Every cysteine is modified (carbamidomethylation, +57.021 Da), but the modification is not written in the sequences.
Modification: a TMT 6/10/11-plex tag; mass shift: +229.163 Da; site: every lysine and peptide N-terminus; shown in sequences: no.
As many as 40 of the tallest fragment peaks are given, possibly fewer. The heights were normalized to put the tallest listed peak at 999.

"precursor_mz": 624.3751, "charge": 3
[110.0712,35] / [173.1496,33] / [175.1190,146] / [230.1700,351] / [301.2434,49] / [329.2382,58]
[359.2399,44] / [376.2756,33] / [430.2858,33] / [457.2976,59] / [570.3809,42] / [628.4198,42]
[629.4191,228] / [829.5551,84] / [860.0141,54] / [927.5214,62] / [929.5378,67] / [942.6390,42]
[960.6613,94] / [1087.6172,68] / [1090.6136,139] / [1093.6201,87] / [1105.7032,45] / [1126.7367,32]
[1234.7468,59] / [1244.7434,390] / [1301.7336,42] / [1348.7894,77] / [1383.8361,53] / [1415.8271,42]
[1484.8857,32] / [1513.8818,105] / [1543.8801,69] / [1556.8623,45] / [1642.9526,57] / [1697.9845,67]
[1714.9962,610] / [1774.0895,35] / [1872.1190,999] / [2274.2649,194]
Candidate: VQLAQKEQELAR - good, 90%
Chemical formula: C76[13C]8H145N21[15N]2O24; Calculated mass: 1870.1042 Da; Cleavages seen: 7 of 11; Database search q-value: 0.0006; Neutral mass: 1870.103 Da; Residues whose order the peaks leave open: A4-K6, E7-Q8, L10-A11
Annotated peaks:
[110.0712,35] [?] / [173.1496,33] [?] / [175.1190,146] [y(1)+] / [230.1700,351] [tag ion] / [301.2434,49] [a(1)+] / [329.2382,58] [b(1)+]
[359.2399,44] [y(3)+] / [376.2756,33] [?] / [430.2858,33] [?] / [457.2976,59] [b(2)+] / [570.3809,42] [b(3)+] / [628.4198,42] [?]
[629.4191,228] [?] / [829.5551,84] [?] / [860.0141,54] [?] / [927.5214,62] [?] / [929.5378,67] [?] / [942.6390,42] [?]
[960.6613,94] [?] / [1087.6172,68] [?] / [1090.6136,139] [?] / [1093.6201,87] [?] / [1105.7032,45] [?] / [1126.7367,32] [b(6)+]
[1234.7468,59] [?] / [1244.7434,390] [?] / [1301.7336,42] [y(9)+] / [1348.7894,77] [?] / [1383.8361,53] [b(8)+] / [1415.8271,42] [?]
[1484.8857,32] [?] / [1513.8818,105] [?] / [1543.8801,69] [?] / [1556.8623,45] [?] / [1642.9526,57] [?] / [1697.9845,67] [?]
[1714.9962,610] [?] / [1774.0895,35] [?] / [1872.1190,999] [?] / [2274.2649,194] [?]

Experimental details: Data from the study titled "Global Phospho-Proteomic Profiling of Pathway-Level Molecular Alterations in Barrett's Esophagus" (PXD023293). The sample comes from Homo sapiens. The proteins were cleaved with trypsin. Data acquired on Q Exactive HF-X. Peaks come from MaxQuant's processed lists, in which most multiply charged fragments are given as 1+.